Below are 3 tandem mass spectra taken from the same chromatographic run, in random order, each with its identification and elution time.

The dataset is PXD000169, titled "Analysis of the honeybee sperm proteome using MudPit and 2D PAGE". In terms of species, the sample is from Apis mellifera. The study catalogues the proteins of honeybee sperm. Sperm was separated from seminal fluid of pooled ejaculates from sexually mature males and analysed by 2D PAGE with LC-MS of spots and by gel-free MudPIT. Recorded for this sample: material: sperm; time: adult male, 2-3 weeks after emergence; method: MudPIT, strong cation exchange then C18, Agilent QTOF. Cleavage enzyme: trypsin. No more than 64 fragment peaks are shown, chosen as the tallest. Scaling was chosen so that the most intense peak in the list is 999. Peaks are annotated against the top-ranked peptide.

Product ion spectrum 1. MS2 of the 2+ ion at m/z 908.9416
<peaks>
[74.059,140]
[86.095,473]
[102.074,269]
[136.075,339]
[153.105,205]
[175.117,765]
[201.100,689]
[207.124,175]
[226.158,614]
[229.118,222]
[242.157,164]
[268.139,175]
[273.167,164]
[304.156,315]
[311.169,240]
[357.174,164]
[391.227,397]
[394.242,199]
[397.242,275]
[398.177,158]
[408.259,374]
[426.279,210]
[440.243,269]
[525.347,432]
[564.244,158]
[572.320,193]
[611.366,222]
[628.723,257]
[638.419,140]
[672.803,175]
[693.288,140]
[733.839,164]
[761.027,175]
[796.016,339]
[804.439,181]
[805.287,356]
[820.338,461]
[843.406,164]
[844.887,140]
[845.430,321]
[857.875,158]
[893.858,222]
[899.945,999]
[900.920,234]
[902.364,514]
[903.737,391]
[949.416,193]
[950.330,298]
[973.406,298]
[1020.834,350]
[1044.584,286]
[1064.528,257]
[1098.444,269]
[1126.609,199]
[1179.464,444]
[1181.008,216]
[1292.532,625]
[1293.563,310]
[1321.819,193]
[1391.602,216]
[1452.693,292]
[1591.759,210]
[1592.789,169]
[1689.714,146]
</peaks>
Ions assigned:
175.117  y1 +R
304.156  y2 +E
820.338  y6
1179.464  y9 +TEE
1292.532  y10 +I
1391.602  y11 +V
1591.759  y13 +SI
844.887  y14^2 +P
226.158  b2 +KP
426.279  b4 +SI
525.347  b5 +V
638.419  b6 +I
1126.609  b10
408.259  b4-18
899.945  precursor-18^2
397.242  internal-PSIV
74.059  imm. T
86.095  imm. L/I
Sequence: KPSIVITEEEEEEER (99%)
RT (min): 10.4

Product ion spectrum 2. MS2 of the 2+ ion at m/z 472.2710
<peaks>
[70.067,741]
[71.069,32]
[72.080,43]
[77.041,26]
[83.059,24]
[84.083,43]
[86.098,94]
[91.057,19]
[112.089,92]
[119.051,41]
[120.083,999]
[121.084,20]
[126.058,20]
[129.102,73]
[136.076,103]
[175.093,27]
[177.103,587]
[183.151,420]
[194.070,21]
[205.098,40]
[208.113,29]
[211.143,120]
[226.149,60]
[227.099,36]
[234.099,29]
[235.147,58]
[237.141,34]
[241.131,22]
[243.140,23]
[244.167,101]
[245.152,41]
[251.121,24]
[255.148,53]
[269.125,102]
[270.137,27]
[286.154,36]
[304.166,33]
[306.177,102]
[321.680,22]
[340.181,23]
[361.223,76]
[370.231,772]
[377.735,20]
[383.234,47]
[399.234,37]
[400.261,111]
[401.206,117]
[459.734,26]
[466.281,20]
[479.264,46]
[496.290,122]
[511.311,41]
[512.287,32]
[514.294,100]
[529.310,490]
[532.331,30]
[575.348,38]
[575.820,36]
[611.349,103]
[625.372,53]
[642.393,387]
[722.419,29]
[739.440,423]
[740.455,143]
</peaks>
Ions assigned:
244.167  y2 +PK
400.261  y3 +R
529.310  y4 +E
642.393  y5 +I
739.440  y6 +P
370.231  y6^2
205.098  b2 +GF
399.234  b7^2
129.102  y1-18
383.234  y3-17
511.311  y4-18
512.287  y4-17
625.372  y5-17
722.419  y6-17
361.223  y6-18^2
177.103  a2
183.151  internal-PI-28
211.143  internal-PI
286.154  internal-ER
496.290  internal-PIER
70.067  imm. P
84.083  imm. K-17
86.098  imm. L/I
112.089  imm. R-17
120.083  imm. F
71.069  imm. P 13C
121.084  imm. F 13C
740.455  y6 13C
Sequence: GFPIERPK (99%)
RT (min): 8.0

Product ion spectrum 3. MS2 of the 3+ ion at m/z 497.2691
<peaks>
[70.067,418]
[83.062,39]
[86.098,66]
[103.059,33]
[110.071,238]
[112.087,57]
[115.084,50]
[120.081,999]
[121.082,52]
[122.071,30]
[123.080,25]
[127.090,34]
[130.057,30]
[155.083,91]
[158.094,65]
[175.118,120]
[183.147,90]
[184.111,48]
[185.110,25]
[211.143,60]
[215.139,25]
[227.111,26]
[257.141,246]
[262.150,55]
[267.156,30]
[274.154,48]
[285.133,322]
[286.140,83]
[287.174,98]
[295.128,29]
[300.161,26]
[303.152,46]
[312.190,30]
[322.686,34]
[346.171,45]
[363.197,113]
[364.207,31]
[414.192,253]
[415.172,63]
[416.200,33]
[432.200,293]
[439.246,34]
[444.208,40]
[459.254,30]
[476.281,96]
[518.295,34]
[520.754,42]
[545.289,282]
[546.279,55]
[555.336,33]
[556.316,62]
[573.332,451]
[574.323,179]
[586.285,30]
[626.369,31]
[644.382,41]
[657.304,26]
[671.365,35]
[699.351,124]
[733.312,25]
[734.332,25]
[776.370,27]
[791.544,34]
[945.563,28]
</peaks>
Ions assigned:
175.118  y1 +R
262.150  y2 +S
363.197  y3 +T
476.281  y4 +L
573.332  y5 +P
287.174  y5^2
322.686  y6^2 +A
285.133  b2 +HF
432.200  b3 +F
545.289  b4 +I
699.351  b6 +PG
158.094  y1-17
346.171  y3-17
556.316  y5-17
626.369  y6-18
414.192  b3-18
257.141  a2
671.365  a6
155.083  internal-PG
183.147  internal-IP-28
211.143  internal-IP
215.139  internal-LT
312.190  internal-PLT
70.067  imm. P
86.098  imm. L/I
110.071  imm. H
112.087  imm. R-17
120.081  imm. F
121.082  imm. F 13C
286.140  b2 13C
364.207  y3 13C
Sequence: HFFIPGFAPLTSR (99%)
RT (min): 26.6